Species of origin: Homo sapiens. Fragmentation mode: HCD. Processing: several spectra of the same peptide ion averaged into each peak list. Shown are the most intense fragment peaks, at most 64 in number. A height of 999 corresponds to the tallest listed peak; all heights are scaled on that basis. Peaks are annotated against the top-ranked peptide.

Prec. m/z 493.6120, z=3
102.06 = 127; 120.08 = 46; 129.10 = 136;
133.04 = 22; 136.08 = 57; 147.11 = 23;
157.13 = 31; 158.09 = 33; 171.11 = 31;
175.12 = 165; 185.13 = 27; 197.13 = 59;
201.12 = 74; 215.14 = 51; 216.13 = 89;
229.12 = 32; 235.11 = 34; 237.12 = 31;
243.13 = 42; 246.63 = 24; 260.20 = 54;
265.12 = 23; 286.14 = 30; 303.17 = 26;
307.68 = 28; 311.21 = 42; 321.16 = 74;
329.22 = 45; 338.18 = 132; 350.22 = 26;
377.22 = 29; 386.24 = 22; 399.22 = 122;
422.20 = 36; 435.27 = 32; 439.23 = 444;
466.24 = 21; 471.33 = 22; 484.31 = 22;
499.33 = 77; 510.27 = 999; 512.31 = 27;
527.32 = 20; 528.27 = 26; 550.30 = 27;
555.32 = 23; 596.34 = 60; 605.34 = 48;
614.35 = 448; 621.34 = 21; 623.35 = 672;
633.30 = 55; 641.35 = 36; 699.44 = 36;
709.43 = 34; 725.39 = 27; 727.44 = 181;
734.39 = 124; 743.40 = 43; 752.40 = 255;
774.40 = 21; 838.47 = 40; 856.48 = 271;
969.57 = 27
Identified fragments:
y1 +R 175.12
y2 +Y 338.18
y3 +T 439.23
y4 +A 510.27
y5 +I 623.35
y6 +E 752.40
b2 +SK 216.13
b3 +L 329.22
b4 +G 386.24
b5 +L 499.33
b6 +D 614.35
b6++ 307.68
b7 +I 727.44
b8 +E 856.48
b9 +I 969.57
y1-NH3 158.09
y2-NH3 321.16
y3-NH3 422.20
y4-H2O++ 246.63
y5-H2O 605.34
y5-H2O++ 303.17
y6-H2O 734.39
b3-H2O 311.21
b6-H2O 596.34
b7-H2O 709.43
b8-H2O 838.47
a5 471.33
a7 699.44
internal IA-CO 157.13
internal LG 171.11
internal IA 185.13
internal LD-CO 201.12
internal IE-CO 215.14
internal LD 229.12
internal TY-CO 237.12
internal IE 243.13
internal TY 265.12
internal GLD 286.14
internal LGLD 399.22
immonium E 102.06
immonium Y 136.08
Candidates: {"SKLGLDIEIATYR": "99%"}
Modified residues: none
Formula: C66H111N17O21
Theoretical neutral mass: 1477.8140 Da
Matched intensity: 86%
Cleavages seen: 11 of 12
Order not fixed by the main ion series: S1-K2